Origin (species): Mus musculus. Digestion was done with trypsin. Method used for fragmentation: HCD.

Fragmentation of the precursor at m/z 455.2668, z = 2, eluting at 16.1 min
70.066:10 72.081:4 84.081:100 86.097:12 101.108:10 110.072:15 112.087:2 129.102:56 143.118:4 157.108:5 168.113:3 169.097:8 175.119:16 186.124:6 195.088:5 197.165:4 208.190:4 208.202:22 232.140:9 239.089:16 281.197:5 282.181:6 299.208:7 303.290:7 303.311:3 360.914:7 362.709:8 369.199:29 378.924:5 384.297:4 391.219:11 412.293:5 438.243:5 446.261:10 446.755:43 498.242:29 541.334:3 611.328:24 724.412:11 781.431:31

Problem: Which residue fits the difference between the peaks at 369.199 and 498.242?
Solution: The residue matching the gap of 129.043 is glutamate (E), residue mass 129.043.

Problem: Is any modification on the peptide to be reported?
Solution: None to report.

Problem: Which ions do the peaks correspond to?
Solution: imm. K-NH3 = 84.081 | imm. L/I = 86.097 | a1+ = 101.108 | imm. H = 110.072 | imm. R-NH3 = 112.087 | y1-H2O+ = 157.108 | b2-H2O+ = 168.113 | b2-NH3+ = 169.097 | y1+ = 175.119 | b2+ = 186.124 | HG internal = 195.088 | y2+ = 232.140 | b3-H2O+ = 281.197 | b3-NH3+ = 282.181 | b3+ = 299.208 | y6++ = 362.709 | y3+ = 369.199 | a4+ = 384.297 | y7++ = 391.219 | b4+ = 412.293 | parent-H2O++ = 446.261 | parent-NH3++ = 446.755 | y4+ = 498.242 | b5+ = 541.334 | y5+ = 611.328 | y6+ = 724.412 | y7+ = 781.431

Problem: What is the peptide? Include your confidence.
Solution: KGLLEHGR - near certain